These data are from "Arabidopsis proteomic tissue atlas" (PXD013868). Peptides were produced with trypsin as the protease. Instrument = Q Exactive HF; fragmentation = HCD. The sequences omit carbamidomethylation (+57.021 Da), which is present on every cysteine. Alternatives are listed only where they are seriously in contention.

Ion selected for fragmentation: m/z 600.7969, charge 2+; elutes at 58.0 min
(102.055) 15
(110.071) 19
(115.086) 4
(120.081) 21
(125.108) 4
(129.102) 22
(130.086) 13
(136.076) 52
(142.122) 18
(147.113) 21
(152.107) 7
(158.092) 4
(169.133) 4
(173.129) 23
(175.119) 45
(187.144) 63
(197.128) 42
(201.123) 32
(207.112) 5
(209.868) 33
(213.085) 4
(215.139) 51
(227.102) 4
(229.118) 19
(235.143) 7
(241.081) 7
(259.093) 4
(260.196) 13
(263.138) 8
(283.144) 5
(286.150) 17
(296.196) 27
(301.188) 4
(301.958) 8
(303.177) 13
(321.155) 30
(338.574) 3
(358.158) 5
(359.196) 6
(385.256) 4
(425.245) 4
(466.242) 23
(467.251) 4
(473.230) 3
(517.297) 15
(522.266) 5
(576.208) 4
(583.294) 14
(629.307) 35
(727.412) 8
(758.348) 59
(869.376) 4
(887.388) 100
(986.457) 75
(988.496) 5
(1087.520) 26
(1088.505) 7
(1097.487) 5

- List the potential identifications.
  LTVEEYYQR, very strong, 99%

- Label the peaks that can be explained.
  102.055 (immonium E), 136.076 (immonium Y), 158.092 (y1-NH3), 173.129 (TV-CO internal), 175.119 (y1), 187.144 (a2), 197.128 (b2-H2O), 201.123 (TV internal), 215.139 (b2), 229.118 (VE internal), 241.081 (EE-H2O internal), 259.093 (EE internal), 286.150 (y2-NH3), 296.196 (b3-H2O), 303.177 (y2), 425.245 (b4-H2O), 466.242 (y3), 629.307 (y4), 758.348 (y5), 869.376 (y6-H2O), 887.388 (y6), 986.457 (y7)

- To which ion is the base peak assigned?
  At m/z 887.388 the ion is y6, which denotes the last 6 residues (EEYYQR), charge 1+.